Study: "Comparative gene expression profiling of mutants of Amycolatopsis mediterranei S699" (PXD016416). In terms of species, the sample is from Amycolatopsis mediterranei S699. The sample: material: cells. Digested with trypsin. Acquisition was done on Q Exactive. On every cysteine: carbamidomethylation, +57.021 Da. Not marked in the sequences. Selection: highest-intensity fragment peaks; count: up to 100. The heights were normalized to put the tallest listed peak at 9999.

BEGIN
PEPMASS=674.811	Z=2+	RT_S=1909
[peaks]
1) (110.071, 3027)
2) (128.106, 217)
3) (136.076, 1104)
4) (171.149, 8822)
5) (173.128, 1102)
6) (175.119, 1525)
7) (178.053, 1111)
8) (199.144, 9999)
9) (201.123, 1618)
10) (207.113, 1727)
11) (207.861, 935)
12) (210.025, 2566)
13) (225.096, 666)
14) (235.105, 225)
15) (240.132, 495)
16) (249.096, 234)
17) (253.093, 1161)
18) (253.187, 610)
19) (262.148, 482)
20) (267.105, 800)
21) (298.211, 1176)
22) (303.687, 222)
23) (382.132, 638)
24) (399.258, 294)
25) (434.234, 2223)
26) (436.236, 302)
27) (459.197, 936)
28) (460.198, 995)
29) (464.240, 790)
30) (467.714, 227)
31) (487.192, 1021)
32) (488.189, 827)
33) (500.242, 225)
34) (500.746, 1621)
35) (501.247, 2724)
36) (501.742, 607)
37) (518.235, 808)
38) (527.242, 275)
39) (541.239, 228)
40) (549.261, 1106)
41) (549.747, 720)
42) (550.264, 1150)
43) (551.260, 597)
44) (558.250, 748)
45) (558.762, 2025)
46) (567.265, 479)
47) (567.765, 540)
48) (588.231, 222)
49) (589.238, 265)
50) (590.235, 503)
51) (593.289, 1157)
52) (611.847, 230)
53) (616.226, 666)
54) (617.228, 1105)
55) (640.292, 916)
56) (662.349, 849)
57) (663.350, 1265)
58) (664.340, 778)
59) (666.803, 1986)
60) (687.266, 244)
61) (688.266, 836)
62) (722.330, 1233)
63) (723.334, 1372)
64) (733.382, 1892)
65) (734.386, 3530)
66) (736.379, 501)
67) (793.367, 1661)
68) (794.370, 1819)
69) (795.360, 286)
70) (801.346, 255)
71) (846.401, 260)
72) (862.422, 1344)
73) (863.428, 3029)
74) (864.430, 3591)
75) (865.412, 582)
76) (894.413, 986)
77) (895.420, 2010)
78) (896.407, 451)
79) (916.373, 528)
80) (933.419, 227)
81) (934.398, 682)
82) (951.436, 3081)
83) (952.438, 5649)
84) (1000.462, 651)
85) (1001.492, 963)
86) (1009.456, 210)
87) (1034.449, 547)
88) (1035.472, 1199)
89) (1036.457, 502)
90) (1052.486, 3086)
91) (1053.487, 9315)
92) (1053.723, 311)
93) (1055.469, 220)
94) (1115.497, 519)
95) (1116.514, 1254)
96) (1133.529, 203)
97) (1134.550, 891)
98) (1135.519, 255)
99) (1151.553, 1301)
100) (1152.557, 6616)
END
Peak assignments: 175.119 y1 +R, 434.234 y4 +TSA, 549.261 y5 +D, 662.349 y6 +I, 733.382 y7 +A, 862.422 y8 +E, 500.242 y9^2 +H, 235.105 b2 +AY, 487.192 b4 +DH, 616.226 b5 +E, 687.266 b6 +A, 207.113 a2, 459.197 a4, 110.071 H immonium, 136.076 Y immonium
Peptide call: AYDHEAIDTSAR (confidence 90%)
Chemical formula: C56H85N17O22 | Intensity explained: 13% | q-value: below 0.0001 | Order taken from the database: A1-Y2, T9-A11
Likely also present: VVVTGTAEETTSR (2+), giving 199.144 b2, 262.148 y2, 298.211 b3, 399.258 b4, 593.289 y5, 722.330 y6, 793.367 y7, 894.413 y8, 951.436 y9, 1052.486 y10, 1151.553 y11